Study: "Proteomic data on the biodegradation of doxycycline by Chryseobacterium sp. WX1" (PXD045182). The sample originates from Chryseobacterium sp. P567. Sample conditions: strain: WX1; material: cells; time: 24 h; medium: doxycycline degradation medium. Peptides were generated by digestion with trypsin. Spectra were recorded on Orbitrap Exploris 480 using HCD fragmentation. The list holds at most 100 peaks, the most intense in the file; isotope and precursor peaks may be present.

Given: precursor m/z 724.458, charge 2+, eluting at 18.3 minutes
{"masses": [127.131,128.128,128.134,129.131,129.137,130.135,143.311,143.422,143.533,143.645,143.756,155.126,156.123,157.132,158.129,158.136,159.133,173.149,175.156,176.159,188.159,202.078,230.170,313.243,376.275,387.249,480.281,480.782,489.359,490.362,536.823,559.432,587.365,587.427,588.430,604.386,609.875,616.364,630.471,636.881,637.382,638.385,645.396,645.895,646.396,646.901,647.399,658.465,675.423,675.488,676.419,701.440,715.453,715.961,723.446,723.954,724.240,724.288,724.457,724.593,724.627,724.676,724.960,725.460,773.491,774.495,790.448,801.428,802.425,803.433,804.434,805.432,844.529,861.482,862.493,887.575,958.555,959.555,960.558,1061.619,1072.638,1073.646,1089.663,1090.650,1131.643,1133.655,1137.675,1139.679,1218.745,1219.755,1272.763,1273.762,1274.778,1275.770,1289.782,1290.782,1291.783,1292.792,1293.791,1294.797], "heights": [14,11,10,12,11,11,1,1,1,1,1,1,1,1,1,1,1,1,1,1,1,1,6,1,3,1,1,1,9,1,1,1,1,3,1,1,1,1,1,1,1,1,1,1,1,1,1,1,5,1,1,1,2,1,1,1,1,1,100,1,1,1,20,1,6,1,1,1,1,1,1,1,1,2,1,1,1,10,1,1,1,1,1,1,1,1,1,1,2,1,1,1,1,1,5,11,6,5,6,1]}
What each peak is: 376.28 [y1] | 489.36 [y2] | 604.39 [y3] | 675.42 [y4] | 790.45 [y5] | 861.48 [y6] | 587.43 [b1] | 658.47 [b2] | 773.49 [b3] | 844.53 [b4] | 959.56 [b5] | 480.28 [b5++] | 1072.64 [b6] | 536.82 [b6++] | 587.37 [y3-NH3] | 559.43 [a1] | 630.47 [a2] | 715.45 [parent-H2O++] | 724.46 [parent++] | 230.17 [tag ion] | 127.13 [tag reporter] | 128.13 [tag reporter] | 128.13 [tag reporter] | 129.13 [tag reporter] | 129.14 [tag reporter] | 130.14 [tag reporter] | 480.78 [b5++ isotope] | 490.36 [y2 isotope] | 588.43 [b1 isotope] | 774.50 [b3 isotope] | 960.56 [b5 isotope] | 1073.65 [b6 isotope]
Proposed peptide: (tmt)-K(tmt)ADADLK(tmt)
Est. probability: 99%
Mods: a TMT 6/10/11-plex tag on the N-terminus, a TMT 6/10/11-plex tag on K1 and a TMT 6/10/11-plex tag on K7 | Elemental formula: C56[13C]12H117N12[15N]3O18 | Backbone bonds with an ion: 6 of 6 | Neutral mass: 1446.901 Da | Order not fixed by the main ion series: none